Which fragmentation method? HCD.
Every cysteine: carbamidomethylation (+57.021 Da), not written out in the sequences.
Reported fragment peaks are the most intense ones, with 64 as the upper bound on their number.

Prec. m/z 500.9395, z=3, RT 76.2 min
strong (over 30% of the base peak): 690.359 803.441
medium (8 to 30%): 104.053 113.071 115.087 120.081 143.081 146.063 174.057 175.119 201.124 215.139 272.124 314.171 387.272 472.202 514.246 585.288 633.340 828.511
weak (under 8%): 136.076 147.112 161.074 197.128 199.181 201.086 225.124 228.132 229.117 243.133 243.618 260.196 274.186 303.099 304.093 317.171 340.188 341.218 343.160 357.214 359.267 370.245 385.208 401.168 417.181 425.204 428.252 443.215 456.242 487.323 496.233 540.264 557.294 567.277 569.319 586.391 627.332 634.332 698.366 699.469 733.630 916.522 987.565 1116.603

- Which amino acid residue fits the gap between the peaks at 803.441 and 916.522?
  The gap amounts to 113.081; the matching residue is leucine or isoleucine (L/I) at residue mass 113.084.

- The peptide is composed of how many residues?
  Residue count: 14.

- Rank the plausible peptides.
  1. AAEIEALLGMDLVR, 0.99

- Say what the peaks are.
  y6	690.359
y7	803.441
b6	585.288
y3	387.272
y5	633.340
y1	175.119
imm M	104.053
b2	143.081
a2	115.087
b3	272.124
int(AEI)	314.171
int(EI-CO)	215.139
int(DL-CO)	201.124
b5	514.246
int(AE)	201.086
b7	698.366
b4	385.208
int(EI)	243.133
a6	557.294
y8	916.522
int(GMD)	304.093
y2	274.186
b5-H2O	496.233
y10	1116.603
y9	987.565
int(DL)	229.117
b6-H2O	567.277
int(AEIE)	443.215
int(LGMD)	417.181
y3-NH3	370.245
a4	357.214
int(EI-H2O)	225.124
y5(2+)	317.171

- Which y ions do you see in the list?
  y1, y2, y3, y5, y6, y7, y8, y9 and y10.

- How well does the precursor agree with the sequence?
  m/z (calc) = 500.9412; error = -3.4 ppm.